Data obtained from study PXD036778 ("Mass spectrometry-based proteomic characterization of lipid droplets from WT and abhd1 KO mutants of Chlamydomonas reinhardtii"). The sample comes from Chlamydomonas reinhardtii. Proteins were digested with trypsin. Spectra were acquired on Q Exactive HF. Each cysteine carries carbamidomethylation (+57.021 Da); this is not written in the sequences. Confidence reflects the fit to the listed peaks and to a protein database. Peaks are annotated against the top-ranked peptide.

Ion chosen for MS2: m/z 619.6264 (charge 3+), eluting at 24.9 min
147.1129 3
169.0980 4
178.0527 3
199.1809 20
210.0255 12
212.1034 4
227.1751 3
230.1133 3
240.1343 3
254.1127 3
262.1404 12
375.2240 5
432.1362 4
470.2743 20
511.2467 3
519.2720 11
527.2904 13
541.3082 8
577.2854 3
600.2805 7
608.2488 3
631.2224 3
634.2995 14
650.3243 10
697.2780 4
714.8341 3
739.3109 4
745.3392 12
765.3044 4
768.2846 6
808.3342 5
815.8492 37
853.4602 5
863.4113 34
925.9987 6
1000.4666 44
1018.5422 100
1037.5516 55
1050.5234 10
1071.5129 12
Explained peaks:
- y1 +K, 147.1129
- y2 +D, 262.1404
- y3 +I, 375.2240
- y5 +SD, 577.2854
- y6 +G, 634.2995
- y8 +TQ, 863.4113
- y9 +H, 1000.4666
- y10 +A, 1071.5129
- y11++ +Q, 600.2805
- y13++ +ND, 714.8341
- y15++ +SD, 815.8492
- b2 +II, 227.1751
- y7-NH3, 745.3392
- a2, 199.1809
- TQ-H2O internal, 212.1034
- TQ internal, 230.1133
- SDND internal, 432.1362
Best hit: IISDNDQAHTQGSDIDK (prob. 0.99)
Calculated monoisotopic mass: 1855.8548 Da
Cleavages seen: 11 of 16
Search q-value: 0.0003
From protein: Mitochondrial cardiolipin hydrolase (CHLREDRAFT_190403, A8IW99)
Location: 135-151
Species: Chlamydomonas reinhardtii
Measured neutral mass: 1855.857 Da
Residues the ladder does not order: S3-D4, N5-D6, T10-Q11, S13-D14